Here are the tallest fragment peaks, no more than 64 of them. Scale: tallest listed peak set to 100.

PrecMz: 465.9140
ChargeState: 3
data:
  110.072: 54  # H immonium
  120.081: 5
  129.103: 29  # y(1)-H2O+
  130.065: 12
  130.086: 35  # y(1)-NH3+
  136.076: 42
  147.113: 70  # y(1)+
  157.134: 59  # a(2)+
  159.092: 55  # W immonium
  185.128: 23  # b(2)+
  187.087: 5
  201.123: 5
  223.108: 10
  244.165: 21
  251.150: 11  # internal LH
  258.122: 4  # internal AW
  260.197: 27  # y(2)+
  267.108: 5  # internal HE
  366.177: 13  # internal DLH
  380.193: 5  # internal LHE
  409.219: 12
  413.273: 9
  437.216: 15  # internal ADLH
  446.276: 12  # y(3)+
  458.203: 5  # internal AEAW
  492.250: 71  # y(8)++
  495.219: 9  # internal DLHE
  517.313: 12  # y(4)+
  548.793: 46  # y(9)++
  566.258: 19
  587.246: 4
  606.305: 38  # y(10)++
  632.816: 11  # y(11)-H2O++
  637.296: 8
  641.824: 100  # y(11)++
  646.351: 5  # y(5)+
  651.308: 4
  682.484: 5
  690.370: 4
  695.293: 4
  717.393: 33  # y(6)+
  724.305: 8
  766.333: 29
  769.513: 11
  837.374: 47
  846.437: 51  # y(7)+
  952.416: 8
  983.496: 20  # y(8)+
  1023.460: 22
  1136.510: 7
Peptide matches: {"LADLHEAEAWIK": 0.99}
Modified residues: none; Molecular formula: C64H98N16O19; Mass error: +0.5 ppm; Intensity explained: 73%; Bonds covered: 11 of 11; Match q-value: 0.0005; Protein: Spectrin alpha chain, erythrocytic 1 (Spta1, P08032); Location: 903-914; Organism: Mus musculus; Measured neutral mass: 1394.720 Da; Order not shown by the fragments: none

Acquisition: The biological material was derived from Mus musculus. Protease for the digest: trypsin. What were the spectra measured on? Q Exactive.